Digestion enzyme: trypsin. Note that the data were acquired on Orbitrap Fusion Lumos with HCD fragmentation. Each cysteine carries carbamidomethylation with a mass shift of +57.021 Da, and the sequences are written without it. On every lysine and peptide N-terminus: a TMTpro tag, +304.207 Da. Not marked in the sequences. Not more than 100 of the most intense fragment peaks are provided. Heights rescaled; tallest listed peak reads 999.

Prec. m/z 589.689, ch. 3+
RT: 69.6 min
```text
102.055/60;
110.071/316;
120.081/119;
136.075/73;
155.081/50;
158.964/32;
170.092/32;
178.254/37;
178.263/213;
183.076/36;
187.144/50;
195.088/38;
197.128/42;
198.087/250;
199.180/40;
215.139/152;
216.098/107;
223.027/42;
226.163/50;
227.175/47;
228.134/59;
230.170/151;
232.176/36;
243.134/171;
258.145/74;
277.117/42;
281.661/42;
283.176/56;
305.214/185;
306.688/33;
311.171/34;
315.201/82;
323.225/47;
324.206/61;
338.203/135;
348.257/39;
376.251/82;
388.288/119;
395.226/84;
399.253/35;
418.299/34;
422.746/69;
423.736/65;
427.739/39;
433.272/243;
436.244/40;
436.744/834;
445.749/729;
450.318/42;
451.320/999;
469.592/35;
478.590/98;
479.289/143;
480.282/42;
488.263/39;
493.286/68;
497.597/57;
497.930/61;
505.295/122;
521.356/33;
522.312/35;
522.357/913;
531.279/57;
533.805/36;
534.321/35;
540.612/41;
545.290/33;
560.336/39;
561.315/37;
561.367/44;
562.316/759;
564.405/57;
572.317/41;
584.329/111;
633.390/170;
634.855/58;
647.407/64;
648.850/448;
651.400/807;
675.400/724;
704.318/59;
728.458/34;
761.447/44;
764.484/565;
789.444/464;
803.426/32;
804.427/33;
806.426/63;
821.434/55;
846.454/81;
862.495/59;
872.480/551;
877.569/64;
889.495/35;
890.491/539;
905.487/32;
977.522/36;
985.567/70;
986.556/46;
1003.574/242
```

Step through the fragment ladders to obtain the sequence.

At charge 3+, a precursor m/z of 589.689 gives a neutral mass of 1766.045 Da.

y ions in order from the C-terminus, measured from water plus a proton (19.018):
y1 451.320: +432.302 = K(+304.21)
y2 522.357: +71.037 = A
y3 651.400: +129.043 = E
y4 764.484: +113.084 = L/I
y5 877.569: +113.085 = L/I
Final y -> MH+: 889.48 = an open gap

b series, read from the N-terminus, starting from a proton (1.007):
b1 433.272: +432.265 = Q with the terminal +304.21
b2 562.316: +129.044 = E
b3 675.400: +113.084 = L/I
b4 789.444: +114.044 = N
b5 890.491: +101.047 = T
b6 1003.574: +113.083 = L/I

The matching peptide is QEINTLLEAK; 1766.043 Da is its calculated mass. The mass differences alone cannot distinguish L from I.

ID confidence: high, 99%
Peak labels:
- imm(E), 102.055
- int(TL-CO), 187.144
- int(TL-H2O), 197.128
- int(NT-H2O), 198.087
- int(LL-CO), 199.180
- int(TL), 215.139
- int(NT), 216.098
- y1++, 226.163
- int(LL), 227.175
- int(IN), 228.134
- int(EI), 243.134
- cleaved tag, 305.214
- b1, 433.272
- y1, 451.320
- y2, 522.357
- a2, 534.321
- b2-NH3, 545.290
- b2, 562.316
- y3-H2O, 633.390
- a3, 647.407
- y3, 651.400
- b3, 675.400
- a4, 761.447
- y4, 764.484
- b4, 789.444
- a5, 862.495
- b5-H2O, 872.480
- y5, 877.569
- b5, 890.491
- b6-H2O, 985.567
- b6-NH3, 986.556
- b6, 1003.574